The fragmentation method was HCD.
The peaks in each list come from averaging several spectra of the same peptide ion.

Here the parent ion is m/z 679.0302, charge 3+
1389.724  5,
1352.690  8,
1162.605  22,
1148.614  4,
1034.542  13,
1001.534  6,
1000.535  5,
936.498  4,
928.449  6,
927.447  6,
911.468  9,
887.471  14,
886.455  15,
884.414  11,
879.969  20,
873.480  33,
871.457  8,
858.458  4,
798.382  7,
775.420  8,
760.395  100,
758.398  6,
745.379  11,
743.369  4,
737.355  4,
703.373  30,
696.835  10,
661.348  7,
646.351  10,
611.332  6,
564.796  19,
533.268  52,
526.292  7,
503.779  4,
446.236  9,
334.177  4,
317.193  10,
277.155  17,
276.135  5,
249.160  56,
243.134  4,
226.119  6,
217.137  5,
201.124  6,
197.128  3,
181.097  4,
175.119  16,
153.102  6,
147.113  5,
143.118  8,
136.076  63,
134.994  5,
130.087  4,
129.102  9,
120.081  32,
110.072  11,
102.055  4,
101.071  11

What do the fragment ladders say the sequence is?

The 3+ precursor at m/z 679.0302 corresponds to a neutral mass of 2034.069 Da.

y ladder from the C-terminus, baseline water + proton = 19.018:
y1 175.119: +156.101 = R
y3 317.193: +142.074 = a mass that would fit A + A
y4 446.236: +129.043 = E
y5 533.268: +87.032 = S
y6 646.351: +113.083 = L/I
y7 703.373: +57.022 = G
y8 760.395: +57.022 = G
y9 873.480: +113.085 = L/I
y10 1001.534: +128.054 = Q
y11 1148.614: +147.080 = F
y13 1352.690: +204.076 = maybe C + T, or F + G, or G + M(+15.99); order not shown
Step from the final y ion to the whole peptide (MH+): 682.39 = residues left unassigned

b series, N-terminal residue first, counted from a proton (1.007):
b2 277.155: +276.148 = maybe L/I + Y; order not shown
b3 334.177: +57.022 = G
b ion 887.471: +553.294 = residues left unassigned
b ion 1034.542: +147.071 = F
b ion 1162.605: +128.063 = Q
b ion 1389.724: +227.119 = maybe A + R, or L/I + N, or Q + V; order not shown

Between the cleavages of b 334.177 and y 1352.690, by the precursor mass: 349.22 = residues left unassigned

Reading, N- to C-terminus: [276.148]G[349.22][204.076]FQLGGLSE[142.074]R (unresolved stretches are given as masses). Read L as L or I.

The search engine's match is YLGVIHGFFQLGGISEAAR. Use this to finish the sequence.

276.148 = YL (calculated 276.147)
349.22 = VIH (calculated 349.211)
204.076 = GF (calculated 204.090)
142.074 = AA (calculated 142.074)
The whole peptide comes to 2034.069 Da, against 2034.069 measured.

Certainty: 0.99
Marked peaks: immonium Q at 101.071; immonium E at 102.055; immonium H at 110.072; immonium F at 120.081; immonium Y at 136.076; y_1 at 175.119; int IS at 201.124; a_2 at 249.160; int FQ at 276.135; b_2 at 277.155; y_3 at 317.193; b_3 at 334.177; y_4 at 446.236; y_5 at 533.268; y_6 at 646.351; y_7 at 703.373; y_8-NH3 at 743.369; y_14++ at 745.379; y_8 at 760.395; y_17-NH3++ at 871.457; y_9 at 873.480; y_17++ at 879.969; b_17-H2O++ at 886.455; b_8 at 887.471; y_10 at 1001.534; b_9 at 1034.542; y_11 at 1148.614; b_10 at 1162.605; y_13 at 1352.690; b_13 at 1389.724